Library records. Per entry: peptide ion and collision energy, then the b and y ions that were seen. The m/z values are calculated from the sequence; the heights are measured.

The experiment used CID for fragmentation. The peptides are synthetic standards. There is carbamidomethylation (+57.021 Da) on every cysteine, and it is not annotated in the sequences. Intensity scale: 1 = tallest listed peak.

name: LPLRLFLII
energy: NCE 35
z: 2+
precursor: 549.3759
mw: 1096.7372
x: [211.144, 245.186, 297.210, 324.228, 358.270, 370.745, 427.287, 444.307, 480.329, 483.829, 492.834, 505.338, 593.413, 618.422, 740.482, 774.524, 853.566, 887.608, 966.650, 984.660]
ab: [0.026, 0.247, 0.014, 0.013, 0.044, 0.077, 0.474, 0.030, 0.074, 1.000, 0.353, 0.330, 0.096, 0.012, 0.215, 0.023, 0.779, 0.033, 0.233, 0.047]
ion: ["b2", "y2", "b5 2+", "b3", "y3", "b6 2+", "b7 2+", "y7 2+", "b4", "b8 2+", "y8 2+", "y4", "b5", "y5", "b6", "y6", "b7", "y7", "b8", "y8"]

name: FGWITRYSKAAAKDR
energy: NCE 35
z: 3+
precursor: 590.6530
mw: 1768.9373
x: [175.119, 205.097, 245.143, 280.661, 290.146, 316.180, 380.227, 381.208, 391.176, 418.241, 423.743, 489.278, 504.261, 505.275, 506.256, 560.315, 570.303, 583.325, 605.308, 605.822, 631.352, 633.849, 641.341, 676.859, 690.391, 740.907, 759.447, 761.409, 783.431, 798.420, 811.942, 846.479, 924.473, 1009.543, 1011.505, 1139.600, 1165.644, 1210.637, 1281.674, 1352.711]
ab: [0.201, 0.061, 0.052, 0.073, 0.055, 0.241, 0.061, 0.045, 0.317, 0.375, 0.119, 0.434, 0.177, 0.170, 0.069, 0.758, 0.586, 0.202, 0.392, 0.392, 0.707, 0.748, 0.211, 0.118, 1.000, 0.082, 0.130, 0.099, 0.536, 0.676, 0.445, 0.089, 0.070, 0.063, 0.174, 0.116, 0.002, 0.016, 0.004, 0.008]
ion: ["y1", "b2", "y4 2+", "y5 2+", "y2", "y6 2+", "y7 2+", "b6 2+", "b3", "y3", "y8 2+", "y4", "b4", "y9 2+", "b8 2+", "y5", "b9 2+", "y10 2+", "b5", "b10 2+", "y6", "y11 2+", "b11 2+", "b12 2+", "y12 2+", "b13 2+", "y7", "b6", "y13 2+", "b14 2+", "y14 2+", "y8", "b7", "y9", "b8", "b9", "y10", "b10", "b11", "b12"]

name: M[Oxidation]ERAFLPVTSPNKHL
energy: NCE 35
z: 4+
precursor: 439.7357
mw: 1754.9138
x: [132.102, 171.104, 199.132, 217.097, 232.466, 252.615, 256.153, 266.149, 269.161, 277.085, 299.171, 304.679, 326.150, 331.522, 348.195, 369.217, 382.692, 397.256, 398.719, 418.240, 431.218, 433.186, 448.253, 480.752, 493.953, 496.594, 496.780, 504.223, 511.299, 531.276, 536.967, 542.280, 553.322, 574.792, 608.352, 623.318, 626.856, 651.292, 662.375, 680.340, 695.383, 744.387, 764.376, 796.431, 861.429, 895.500, 960.497, 1148.577]
ab: [0.006, 0.002, 0.001, 0.002, 0.001, 0.005, 0.001, 0.002, 0.007, 0.003, 0.002, 0.017, 0.052, 0.521, 0.007, 0.328, 0.312, 0.007, 0.029, 0.016, 0.066, 0.011, 0.023, 0.006, 0.018, 1.000, 1.000, 0.020, 0.005, 0.016, 0.036, 0.034, 0.085, 0.005, 0.015, 0.002, 0.007, 0.193, 0.003, 0.001, 0.006, 0.002, 0.091, 0.015, 0.001, 0.001, 0.001, 0.001]
ion: ["y1", "y4 3+", "y3 2+", "b3 2+", "y6 3+", "b4 2+", "y4 2+", "y7 3+", "y2", "b2", "y8 3+", "y5 2+", "b5 2+", "y9 3+", "y6 2+", "y10 3+", "b6 2+", "y3", "y7 2+", "y11 3+", "b7 2+", "b3", "y8 2+", "b8 2+", "y13 3+", "b13 3+", "y9 2+", "b4", "y4", "b9 2+", "y14 3+", "b14 3+", "y10 2+", "b10 2+", "y5", "b11 2+", "y11 2+", "b5", "y12 2+", "b12 2+", "y6", "b13 2+", "b6", "y7", "b7", "y8", "b8", "b10"]